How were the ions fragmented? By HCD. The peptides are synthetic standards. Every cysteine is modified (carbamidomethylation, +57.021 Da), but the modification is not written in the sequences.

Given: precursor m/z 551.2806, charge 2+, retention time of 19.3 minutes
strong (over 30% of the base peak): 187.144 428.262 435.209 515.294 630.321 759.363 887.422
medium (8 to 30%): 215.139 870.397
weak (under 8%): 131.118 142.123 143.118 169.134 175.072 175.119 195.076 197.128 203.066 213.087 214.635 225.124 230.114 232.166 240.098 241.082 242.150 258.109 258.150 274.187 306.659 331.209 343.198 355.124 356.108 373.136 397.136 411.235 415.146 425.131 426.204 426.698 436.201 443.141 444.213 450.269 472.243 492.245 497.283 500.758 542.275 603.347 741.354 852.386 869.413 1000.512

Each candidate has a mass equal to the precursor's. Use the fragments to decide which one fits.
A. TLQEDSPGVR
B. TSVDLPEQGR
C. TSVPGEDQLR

Choice A (TLQEDSPGVR). Count the b and y ions that match: 15 for A, 3 for B and 3 for C.

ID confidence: 99%
Interpreted peaks: a2 (187.144); y8 (887.422); y8-H2O++ (435.209); y7 (759.363); y5 (515.294); y4 (428.262); y6 (630.321); b2 (215.139); y8-NH3 (870.397); y1 (175.119); y8-H2O (869.413); int. QE (258.109); y8++ (444.213); y3 (331.209); b3 (343.198); int. LQ (242.150); y4-NH3 (411.235); y7-H2O (741.354); int. DS-CO (175.072); int. QE-CO (230.114); int. QED (373.136); int. QED-H2O (355.124); int. QE-H2O (240.098); precursor-H2O++ (542.275); y9-NH3++ (492.245); y5++ (258.150); int. DS (203.066); y9++ (500.758); y5-H2O (497.283); y9 (1000.512); y2 (274.187); b2-H2O (197.128); b4 (472.243); y6-H2O++ (306.659)